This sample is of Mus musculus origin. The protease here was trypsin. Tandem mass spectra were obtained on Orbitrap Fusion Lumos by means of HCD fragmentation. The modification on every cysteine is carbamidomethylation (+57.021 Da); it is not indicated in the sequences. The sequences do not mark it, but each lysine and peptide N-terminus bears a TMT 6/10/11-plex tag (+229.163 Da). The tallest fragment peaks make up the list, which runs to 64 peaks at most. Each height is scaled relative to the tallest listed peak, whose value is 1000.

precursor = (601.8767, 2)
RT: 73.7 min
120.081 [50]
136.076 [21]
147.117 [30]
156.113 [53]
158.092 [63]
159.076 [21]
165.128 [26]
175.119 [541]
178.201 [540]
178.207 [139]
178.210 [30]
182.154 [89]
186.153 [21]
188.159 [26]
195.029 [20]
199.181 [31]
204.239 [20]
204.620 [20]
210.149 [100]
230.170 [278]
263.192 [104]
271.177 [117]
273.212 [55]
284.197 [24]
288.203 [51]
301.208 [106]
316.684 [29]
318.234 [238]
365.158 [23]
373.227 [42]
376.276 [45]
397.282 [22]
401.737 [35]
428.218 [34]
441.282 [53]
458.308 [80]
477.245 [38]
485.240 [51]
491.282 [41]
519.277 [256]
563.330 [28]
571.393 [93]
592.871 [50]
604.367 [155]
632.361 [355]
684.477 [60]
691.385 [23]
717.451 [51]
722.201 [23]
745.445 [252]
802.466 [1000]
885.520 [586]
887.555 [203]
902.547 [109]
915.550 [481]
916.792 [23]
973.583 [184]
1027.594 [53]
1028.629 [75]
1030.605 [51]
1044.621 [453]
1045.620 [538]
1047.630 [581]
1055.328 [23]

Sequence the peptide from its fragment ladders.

From precursor m/z 601.8767 and charge 2+, the neutral mass comes to 1201.739 Da.

Starting from water plus a proton (19.018), the y series reads from the C-terminus:
y1 175.119: +156.101 = R
y2 288.203: +113.084 = L/I
y4 458.308: +170.105 = a gap that could be A + V, or G + L/I
y5 571.393: +113.085 = L/I
y6 684.477: +113.084 = L/I
y ion 902.547: +218.070 = a gap that could be A + M(+15.99), or M + S
Delta (MH+ - last y): 300.20 = A with the terminal +229.16

Starting from a proton (1.007), the b series reads from the N-terminus:
b1 301.208: +300.201 = A with the terminal +229.16
b ion 519.277: +218.069 = a gap that could be A + M(+15.99), or M + S
b ion 632.361: +113.084 = L/I
b ion 745.445: +113.084 = L/I
b ion 802.466: +57.021 = G
b ion 915.550: +113.084 = L/I
b ion 1028.629: +113.079 = L/I
Spacing between the final b ion and MH+ minus water: 156.11 = R

Reading, N- to C-terminus: A[218.069]LLGLLR (unresolved stretches are given as masses). Read L as L or I.

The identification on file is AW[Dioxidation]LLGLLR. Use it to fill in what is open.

- W[Dioxidation]: calculated 218.069, observed 218.069
Total: 1201.739 Da calculated, 1201.739 Da from the precursor.

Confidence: very likely, 90%
Peak identities: 175.119 (y1), 288.203 (y2), 458.308 (y4), 571.393 (y5), 684.477 (y6), 902.547 (y7), 301.208 (b1), 519.277 (b2), 632.361 (b3), 745.445 (b4), 802.466 (b5), 915.550 (b6), 1028.629 (b7), 158.092 (y1-NH3), 271.177 (y2-NH3), 441.282 (y4-NH3), 885.520 (y7-NH3), 273.212 (a1), 491.282 (a2), 604.367 (a3), 717.451 (a4), 887.555 (a6), 592.871 (precursor-H2O++), 284.197 (internal LLG), 397.282 (internal LLGL), 230.170 (intact tag)